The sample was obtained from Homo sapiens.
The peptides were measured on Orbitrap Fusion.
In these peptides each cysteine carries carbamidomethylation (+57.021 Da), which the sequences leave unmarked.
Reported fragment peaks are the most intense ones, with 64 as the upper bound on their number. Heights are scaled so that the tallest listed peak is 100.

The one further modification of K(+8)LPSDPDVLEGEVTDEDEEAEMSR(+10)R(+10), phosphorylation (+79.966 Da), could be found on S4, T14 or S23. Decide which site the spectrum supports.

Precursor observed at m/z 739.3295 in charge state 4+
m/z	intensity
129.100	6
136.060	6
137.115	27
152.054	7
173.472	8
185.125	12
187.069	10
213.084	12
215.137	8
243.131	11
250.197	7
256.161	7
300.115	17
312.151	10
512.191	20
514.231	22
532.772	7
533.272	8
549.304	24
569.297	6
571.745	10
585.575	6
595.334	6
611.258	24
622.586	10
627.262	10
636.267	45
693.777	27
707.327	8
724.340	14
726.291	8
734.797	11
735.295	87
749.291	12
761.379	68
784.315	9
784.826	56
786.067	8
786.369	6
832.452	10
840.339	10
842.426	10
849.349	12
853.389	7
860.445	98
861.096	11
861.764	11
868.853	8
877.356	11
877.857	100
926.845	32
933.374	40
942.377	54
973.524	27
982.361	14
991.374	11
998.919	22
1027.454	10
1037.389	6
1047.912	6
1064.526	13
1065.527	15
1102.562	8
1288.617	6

Localized to T14: K(+8)LPSDPDVLEGEVT(ph)DEDEEAEMSR(+10)R(+10). There is a fit between y8(2+) at 514.231, y10(2+) at 636.267 and y11(2+) at 693.777 and T14, and none between y8(2+) at 514.231, y10(2+) at 636.267 and y11(2+) at 693.777 and S23. The fragment evidence, b7 at 761.379, b8 at 860.445 and y15(2+) at 926.845, agrees with T14 but not with S4.

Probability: 99%
Assignments:
y1 185.125
internal-EG 187.069
internal-DP 213.084
internal-LE-CO 215.137
internal-LE 243.131
b2 250.197
internal-PSD 300.115
internal-PDV 312.151
internal-PSDPD 512.191
y8(2+) 514.231
b5 549.304
y4 569.297
y9(2+) 571.745
internal-PSDPDV 611.258
y10-H2O(2+) 627.262
y10(2+) 636.267
y11(2+) 693.777
y12-H3PO4(2+) 735.295
b7 761.379
y13-H3PO4(2+) 784.826
a8 832.452
b8-H2O 842.426
y14-H3PO4(2+) 849.349
b8 860.445
y15-H3PO4(2+) 877.857
y15(2+) 926.845
y16-H3PO4(2+) 942.377
b9 973.524
y16-H2O(2+) 982.361
y16(2+) 991.374
y17-H3PO4(2+) 998.919
y8 1027.454
y17(2+) 1047.912
b10 1102.562
b12 1288.617